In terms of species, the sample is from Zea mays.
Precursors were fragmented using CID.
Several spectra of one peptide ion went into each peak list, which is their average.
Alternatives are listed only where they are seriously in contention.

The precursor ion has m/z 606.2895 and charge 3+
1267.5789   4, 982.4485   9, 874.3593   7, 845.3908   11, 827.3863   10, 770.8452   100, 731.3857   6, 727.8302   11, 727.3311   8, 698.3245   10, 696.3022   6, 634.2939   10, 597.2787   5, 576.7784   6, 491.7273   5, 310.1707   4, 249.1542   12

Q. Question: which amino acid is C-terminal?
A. Lysine (K).

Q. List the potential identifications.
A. YISWDGLHFTEASYK
ID confidence: very high

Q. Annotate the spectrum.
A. 310.1707 (y2), 597.2787 (y5), 698.3245 (y6), 845.3908 (y7), 982.4485 (y8), 491.7273 (y8++), 576.7784 (y10++), 1267.5789 (y11), 634.2939 (y11++), 727.3311 (y12++), 770.8452 (y13++), 827.3863 (y14++), 249.1542 (a2), 727.8302 (y12++ iso1)

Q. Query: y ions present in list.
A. y2, y5, y6, y7, y8, y10, y11, y12, y13 and y14.

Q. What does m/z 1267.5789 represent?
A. The signal at m/z 1267.5789 is annotated y11: the last 11 residues (DGLHFTEASYK), charge 1+.

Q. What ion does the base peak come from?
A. The identity of the m/z 770.8452 peak is y13++: the last 13 residues (SWDGLHFTEASYK), charge 2+.